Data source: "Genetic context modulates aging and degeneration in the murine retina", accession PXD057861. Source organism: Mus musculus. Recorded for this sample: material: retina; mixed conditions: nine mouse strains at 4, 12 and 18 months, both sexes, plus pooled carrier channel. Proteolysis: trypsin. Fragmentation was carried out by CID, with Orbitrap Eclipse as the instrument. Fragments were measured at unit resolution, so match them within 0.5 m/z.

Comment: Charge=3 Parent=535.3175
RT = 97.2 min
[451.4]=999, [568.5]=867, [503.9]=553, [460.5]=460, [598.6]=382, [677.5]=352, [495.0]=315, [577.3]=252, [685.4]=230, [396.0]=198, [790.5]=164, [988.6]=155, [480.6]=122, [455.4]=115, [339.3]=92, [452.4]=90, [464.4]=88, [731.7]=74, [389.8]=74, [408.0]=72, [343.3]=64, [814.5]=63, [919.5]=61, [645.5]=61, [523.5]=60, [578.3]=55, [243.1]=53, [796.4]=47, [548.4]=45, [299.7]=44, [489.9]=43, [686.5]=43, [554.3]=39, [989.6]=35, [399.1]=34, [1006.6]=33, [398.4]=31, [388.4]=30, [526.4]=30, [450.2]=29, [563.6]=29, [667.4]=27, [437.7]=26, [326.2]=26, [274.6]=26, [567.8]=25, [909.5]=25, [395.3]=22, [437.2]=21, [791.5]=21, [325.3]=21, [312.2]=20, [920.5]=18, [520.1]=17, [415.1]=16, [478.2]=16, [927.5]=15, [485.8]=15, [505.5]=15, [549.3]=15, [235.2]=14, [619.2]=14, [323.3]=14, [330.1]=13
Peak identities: {"451.4": "y1", "598.6": "y2", "685.4": "y3", "343.3": "y3^2+", "814.5": "y4", "408.0": "y4^2+", "464.4": "y5^2+", "677.5": "b3", "339.3": "b3^2+", "790.5": "b4", "396.0": "b4^2+", "919.5": "b5", "460.5": "b5^2+", "1006.6": "b6", "503.9": "b6^2+", "577.3": "b7^2+", "667.4": "y3-18", "455.4": "y5-18^2+", "988.6": "b6-18", "495.0": "b6-18^2+", "568.5": "b7-18^2+", "437.2": "a1", "452.4": "y1 13C", "686.5": "y3 13C", "791.5": "b4 13C", "920.5": "b5 13C", "989.6": "b6-18 13C"}
Rank 1: [+304.2071]-C[+57.0215]LVLESFK[+304.2071] - confident, 99%
Mods: a TMTpro tag on the N-terminus, carbamidomethylation on C1 and a TMTpro tag on K8 | Calculated mass: 1602.9300 Da | Precursor error: +0.4 ppm | Explained intensity: 82% | Backbone bonds with an ion: 5 of 7 | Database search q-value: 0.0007 | Species: Mus musculus | Neutral mass: 1602.931 Da | Order not fixed by the main ion series: C1-V3